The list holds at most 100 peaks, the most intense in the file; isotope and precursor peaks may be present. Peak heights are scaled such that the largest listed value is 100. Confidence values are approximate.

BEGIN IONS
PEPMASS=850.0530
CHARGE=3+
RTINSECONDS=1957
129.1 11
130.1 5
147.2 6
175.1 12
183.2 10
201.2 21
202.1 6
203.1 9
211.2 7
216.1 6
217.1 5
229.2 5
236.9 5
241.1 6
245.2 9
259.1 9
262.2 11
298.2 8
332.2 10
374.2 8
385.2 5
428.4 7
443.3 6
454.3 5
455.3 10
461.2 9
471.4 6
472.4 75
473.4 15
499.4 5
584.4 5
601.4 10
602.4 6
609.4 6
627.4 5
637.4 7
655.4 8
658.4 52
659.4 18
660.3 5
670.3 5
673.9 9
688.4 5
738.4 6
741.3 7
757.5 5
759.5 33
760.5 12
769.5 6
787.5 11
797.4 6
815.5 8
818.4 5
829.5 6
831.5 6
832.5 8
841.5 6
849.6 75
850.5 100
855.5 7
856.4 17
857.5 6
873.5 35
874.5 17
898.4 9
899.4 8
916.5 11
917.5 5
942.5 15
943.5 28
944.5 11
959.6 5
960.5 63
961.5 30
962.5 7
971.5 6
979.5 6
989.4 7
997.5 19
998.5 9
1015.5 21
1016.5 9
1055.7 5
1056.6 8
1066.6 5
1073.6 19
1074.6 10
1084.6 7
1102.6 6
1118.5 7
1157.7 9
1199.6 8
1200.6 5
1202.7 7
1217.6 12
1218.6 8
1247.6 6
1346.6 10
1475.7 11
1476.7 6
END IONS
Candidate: EVSTTHC[+57.0215]TVSDEELSNTGEPISR
Conf.: confident
Modifications: carbamidomethylation on C7 | Chemical formula: C102H166N30O44S | Error: -0.9 ppm | Intensity explained: 64% | Neutral mass: 2547.137 Da | Order not shown by the fragments: E1-V2, S3-T4, T5-H6, P20-I21
Marked peaks:
- 472.4: y4
- 960.5: y9
- 658.4: y6
- 873.5: y8
- 759.5: y7
- 961.5: y9 M+1
- 943.5: y9-NH3
- 1015.5: b9
- 201.2: a2
- 1073.6: y10
- 997.5: b9-H2O
- 659.4: y6 M+1
- 874.5: y8 M+1
- 856.4: y8-NH3
- 473.4: y4 M+1
- 942.5: y9-H2O
- 1217.6: b11
- 760.5: y7 M+1
- 175.1: y1
- 262.2: y2
- 944.5: y9-NH3 M+1
- 916.5: b8
- 1475.7: b13
- 1346.6: b12
- 455.3: y4-NH3
- 601.4: y5
- 998.5: b9-H2O M+1
- 898.4: b8-H2O
- 245.2: y2-NH3
- 1016.5: b9 M+1
- 673.9: b12++
- 1056.6: y10-NH3
- 655.4: b6
- 1218.6: b11 M+1
- 1199.6: b11-H2O
- 815.5: b7
- 298.2: b3-H2O
- 1084.6: b10-H2O
- 1202.7: y11
- 637.4: b6-H2O
- 211.2: b2-H2O
- 855.5: y8-H2O
- 1476.7: b13 M+1
- 797.4: b7-H2O
- 609.4: b11++
- 1102.6: b10
- 829.5: b15-H2O++
- 857.5: y8-NH3 M+1
- 738.4: b13++
- 1066.6: y19++
- 236.9: y4++
- 229.2: b2
- 917.5: b8 M+1
- 1200.6: b11-H2O M+1
- 1055.7: y10-H2O
- 627.4: a6
- 584.4: y5-NH3
- 454.3: y4-H2O

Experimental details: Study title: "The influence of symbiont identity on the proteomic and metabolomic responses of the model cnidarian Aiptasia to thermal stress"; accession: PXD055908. The sample under study is from Exaiptasia diaphana. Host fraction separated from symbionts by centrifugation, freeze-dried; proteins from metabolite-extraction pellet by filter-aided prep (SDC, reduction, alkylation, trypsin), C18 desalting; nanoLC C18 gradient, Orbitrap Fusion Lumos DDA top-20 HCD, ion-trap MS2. Enzyme used for proteolysis: trypsin. MS2 spectra: HCD, acquired on Orbitrap Fusion Lumos. Fragment tolerance: 0.5 m/z.